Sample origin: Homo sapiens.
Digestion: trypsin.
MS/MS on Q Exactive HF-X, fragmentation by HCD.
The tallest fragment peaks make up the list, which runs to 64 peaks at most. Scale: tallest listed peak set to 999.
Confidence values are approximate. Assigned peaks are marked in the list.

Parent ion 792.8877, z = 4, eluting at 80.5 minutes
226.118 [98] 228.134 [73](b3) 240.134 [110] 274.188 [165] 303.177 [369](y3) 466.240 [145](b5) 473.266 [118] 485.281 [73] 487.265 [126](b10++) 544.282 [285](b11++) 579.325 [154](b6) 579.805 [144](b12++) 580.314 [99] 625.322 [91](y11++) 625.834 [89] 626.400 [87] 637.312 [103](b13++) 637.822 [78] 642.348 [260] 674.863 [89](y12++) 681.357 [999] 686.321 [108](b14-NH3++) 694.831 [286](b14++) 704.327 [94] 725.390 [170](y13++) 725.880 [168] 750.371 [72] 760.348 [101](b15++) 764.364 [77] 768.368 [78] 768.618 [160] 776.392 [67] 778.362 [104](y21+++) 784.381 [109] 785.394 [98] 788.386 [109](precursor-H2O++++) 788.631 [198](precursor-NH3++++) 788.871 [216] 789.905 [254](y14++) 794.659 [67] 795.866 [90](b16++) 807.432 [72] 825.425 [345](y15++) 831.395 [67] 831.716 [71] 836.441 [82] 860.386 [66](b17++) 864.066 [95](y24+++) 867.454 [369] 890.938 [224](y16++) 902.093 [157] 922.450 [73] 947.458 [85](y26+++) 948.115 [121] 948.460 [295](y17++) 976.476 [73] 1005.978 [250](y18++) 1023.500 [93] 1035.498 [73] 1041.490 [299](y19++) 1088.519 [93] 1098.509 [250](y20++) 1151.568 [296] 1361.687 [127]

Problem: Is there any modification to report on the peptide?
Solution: Nope.

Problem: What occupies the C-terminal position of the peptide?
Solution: Arginine, symbol R.

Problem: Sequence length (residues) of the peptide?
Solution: The peptide has 30 residues.

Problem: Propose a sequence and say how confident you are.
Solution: VGATHIVTGHNADDMAETVLMNFLRGDAGR
Confidence: almost certain